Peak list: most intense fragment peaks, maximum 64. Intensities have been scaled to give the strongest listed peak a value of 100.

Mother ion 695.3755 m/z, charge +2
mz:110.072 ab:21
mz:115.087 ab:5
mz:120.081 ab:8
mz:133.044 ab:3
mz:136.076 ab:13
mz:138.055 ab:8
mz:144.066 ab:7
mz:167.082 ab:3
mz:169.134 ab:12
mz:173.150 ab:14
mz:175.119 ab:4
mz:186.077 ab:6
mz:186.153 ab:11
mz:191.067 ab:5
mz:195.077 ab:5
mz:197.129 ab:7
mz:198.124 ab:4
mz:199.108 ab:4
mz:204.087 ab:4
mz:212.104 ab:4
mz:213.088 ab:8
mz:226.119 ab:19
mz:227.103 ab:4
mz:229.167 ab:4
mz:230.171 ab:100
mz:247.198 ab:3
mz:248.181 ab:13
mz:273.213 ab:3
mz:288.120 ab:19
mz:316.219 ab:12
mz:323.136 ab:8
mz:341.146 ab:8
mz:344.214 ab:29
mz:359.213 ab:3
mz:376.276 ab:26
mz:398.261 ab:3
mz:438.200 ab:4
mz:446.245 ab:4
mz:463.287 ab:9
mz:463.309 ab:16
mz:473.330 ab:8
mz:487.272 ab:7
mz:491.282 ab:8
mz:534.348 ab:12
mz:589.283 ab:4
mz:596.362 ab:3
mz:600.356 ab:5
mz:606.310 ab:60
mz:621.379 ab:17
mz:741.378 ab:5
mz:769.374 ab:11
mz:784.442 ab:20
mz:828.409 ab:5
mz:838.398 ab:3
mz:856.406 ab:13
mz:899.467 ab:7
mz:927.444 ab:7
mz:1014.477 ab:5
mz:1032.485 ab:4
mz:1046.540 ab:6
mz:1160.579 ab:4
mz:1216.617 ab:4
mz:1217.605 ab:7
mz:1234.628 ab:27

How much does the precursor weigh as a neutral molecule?
In daltons, 1388.736, from (m/z − 1.00728) × 2.

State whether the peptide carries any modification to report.
Yes. Mods: a TMT 6/10/11-plex tag on the N-terminus, deamidation on N3 and a TMT 6/10/11-plex tag on K8.

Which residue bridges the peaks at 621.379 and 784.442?
The difference is 163.063, which corresponds to tyrosine (Y), residue mass 163.063.

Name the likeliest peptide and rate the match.
  [TMT6plex]-NFN[Deamidated]YSASK[TMT6plex] | high

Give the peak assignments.
y1: 376.276
y2: 463.309
y3: 534.348
y4: 621.379
y5: 784.442
y6: 899.467
y7: 1046.540
b1: 344.214
b2: 491.282
b3: 606.310
b4: 769.374
b5: 856.406
b6: 927.444
b7: 1014.477
b3-NH3: 589.283
b5-H2O: 838.398
a1: 316.219
a2: 463.287
a4: 741.378
a5: 828.409
imm. F: 120.081
imm. Y: 136.076
tag ion: 230.171

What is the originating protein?
Inactive pancreatic lipase-related protein 1 (Pnliprp1, Q5BKQ4), residues 157 to 164.

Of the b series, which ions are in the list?
b1, b2, b3, b4, b5, b6 and b7.

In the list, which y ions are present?
y1, y2, y3, y4, y5, y6 and y7.

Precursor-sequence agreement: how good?
The expected m/z is 695.3744, making the error +1.6 ppm.